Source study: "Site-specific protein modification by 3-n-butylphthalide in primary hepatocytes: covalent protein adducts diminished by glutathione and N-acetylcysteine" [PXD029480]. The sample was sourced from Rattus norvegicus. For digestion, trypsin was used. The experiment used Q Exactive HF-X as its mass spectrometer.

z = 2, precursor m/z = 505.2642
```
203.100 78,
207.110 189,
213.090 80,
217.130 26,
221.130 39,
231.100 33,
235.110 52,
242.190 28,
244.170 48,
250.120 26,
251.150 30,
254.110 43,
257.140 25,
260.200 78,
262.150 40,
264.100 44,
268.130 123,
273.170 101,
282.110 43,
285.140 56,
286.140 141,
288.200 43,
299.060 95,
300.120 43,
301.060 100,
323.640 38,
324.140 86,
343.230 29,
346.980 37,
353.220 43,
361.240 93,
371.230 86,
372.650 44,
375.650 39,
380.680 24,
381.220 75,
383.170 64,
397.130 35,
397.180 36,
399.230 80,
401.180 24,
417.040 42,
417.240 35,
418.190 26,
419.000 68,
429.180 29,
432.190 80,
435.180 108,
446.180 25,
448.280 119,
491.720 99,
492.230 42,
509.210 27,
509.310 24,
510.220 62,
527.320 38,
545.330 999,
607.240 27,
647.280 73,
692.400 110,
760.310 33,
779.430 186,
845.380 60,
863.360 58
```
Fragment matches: 260.200 [y2 +LK] | 361.240 [y3 +T] | 448.280 [y4 +S] | 545.330 [y5 +P] | 273.170 [y5++] | 692.400 [y6 +F] | 779.430 [y7 +S] | 231.100 [b2 +ET] | 343.230 [y3-H2O] | 527.320 [y5-H2O] | 381.220 [y7-H2O++] | 213.090 [b2-H2O] | 300.120 [b3-H2O] | 203.100 [a2] | 235.110 [internal-SF] | 268.130 [internal-PST-H2O] | 286.140 [internal-PST]
Best hit: ETSFPSTLK [confident, 99%]
Chemical formula: C45H72N10O16
Monoisotopic mass: 1008.5128 Da
Share of listed intensity explained: 50%
Bond coverage: 6 of 8
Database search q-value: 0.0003
Protein: L-gulonolactone oxidase (Gulo, P10867)
Position in protein: 192-200
Protein's organism: Rattus norvegicus
Peptide ends: one end was not made by the enzyme